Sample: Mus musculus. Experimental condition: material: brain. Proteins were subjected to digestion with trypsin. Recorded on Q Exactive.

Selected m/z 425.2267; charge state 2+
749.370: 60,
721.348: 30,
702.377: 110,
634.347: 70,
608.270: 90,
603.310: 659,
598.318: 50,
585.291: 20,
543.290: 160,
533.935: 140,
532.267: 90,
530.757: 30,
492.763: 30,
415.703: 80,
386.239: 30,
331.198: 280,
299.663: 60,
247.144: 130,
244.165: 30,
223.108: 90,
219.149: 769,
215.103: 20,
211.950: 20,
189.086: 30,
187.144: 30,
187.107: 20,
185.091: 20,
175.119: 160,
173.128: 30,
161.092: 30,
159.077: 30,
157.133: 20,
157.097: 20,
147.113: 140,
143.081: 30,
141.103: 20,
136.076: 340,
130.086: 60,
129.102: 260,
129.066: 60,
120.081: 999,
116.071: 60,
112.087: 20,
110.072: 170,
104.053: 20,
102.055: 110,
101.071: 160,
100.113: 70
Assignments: {"y1": 147.113, "y3": 331.198, "y5": 532.267, "y6": 603.310, "y7": 702.377, "b2": 247.144, "y1-H2O": 129.102, "y1-NH3": 130.086, "a2": 219.149, "int(PS-CO)": 157.097, "int(AS)": 159.077, "int(PS)": 185.091, "immonium F": 120.081}
Candidate sequences:
- FVASNPSK | 0.98
Matched intensity: 60%; Cleavages seen: 5 of 7; Protein: Sodium channel protein type 8 subunit alpha (Scn8a, Q9WTU3); Location: 1871-1878; Residues whose order the peaks leave open: S4-N5, P6-S7